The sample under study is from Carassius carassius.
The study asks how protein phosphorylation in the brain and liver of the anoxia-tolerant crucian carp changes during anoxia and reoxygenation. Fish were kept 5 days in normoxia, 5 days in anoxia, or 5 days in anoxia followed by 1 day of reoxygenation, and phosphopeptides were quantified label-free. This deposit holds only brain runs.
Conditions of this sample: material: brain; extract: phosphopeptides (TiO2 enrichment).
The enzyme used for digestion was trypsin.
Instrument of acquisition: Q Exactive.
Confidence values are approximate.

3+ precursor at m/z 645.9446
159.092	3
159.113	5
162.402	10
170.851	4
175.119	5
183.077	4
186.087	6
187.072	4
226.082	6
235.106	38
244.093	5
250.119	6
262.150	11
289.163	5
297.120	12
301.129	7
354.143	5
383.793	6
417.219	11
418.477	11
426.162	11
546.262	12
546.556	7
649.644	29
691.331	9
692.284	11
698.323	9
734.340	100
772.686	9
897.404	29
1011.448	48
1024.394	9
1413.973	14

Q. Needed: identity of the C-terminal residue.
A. Arginine (R).

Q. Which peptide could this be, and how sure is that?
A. {"[Gln->pyro-Glu]-QANEQNWANYSTEQNR": "99%"}

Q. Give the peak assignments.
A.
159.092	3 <immonium W>
159.113	5 <?>
162.402	10 <?>
170.851	4 <?>
175.119	5 <y1>
183.077	4 <b2>
186.087	6 <int AN>
187.072	4 <?>
226.082	6 <int NE-H2O>
235.106	38 <?>
244.093	5 <int NE>
250.119	6 <?>
262.150	11 <?>
289.163	5 <y2>
297.120	12 <b3>
301.129	7 <int NW>
354.143	5 <?>
383.793	6 <?>
417.219	11 <y3>
418.477	11 <?>
426.162	11 <b4>
546.262	12 <y4>
546.556	7 <?>
649.644	29 <?>
691.331	9 <?>
692.284	11 <?>
698.323	9 <?>
734.340	100 <y6>
772.686	9 <?>
897.404	29 <y7>
1011.448	48 <y8>
1024.394	9 <?>
1413.973	14 <?>

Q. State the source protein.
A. Gap junction protein (gja1b, A0A6P6RLY1, Carassius auratus), residues 302 to 317 (other genes whose proteins hold it: 1).

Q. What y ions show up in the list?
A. y1, y2, y3, y4, y6, y7 and y8.

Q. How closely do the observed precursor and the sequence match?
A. The m/z should be 645.9454 in theory, so the error is -1.2 ppm.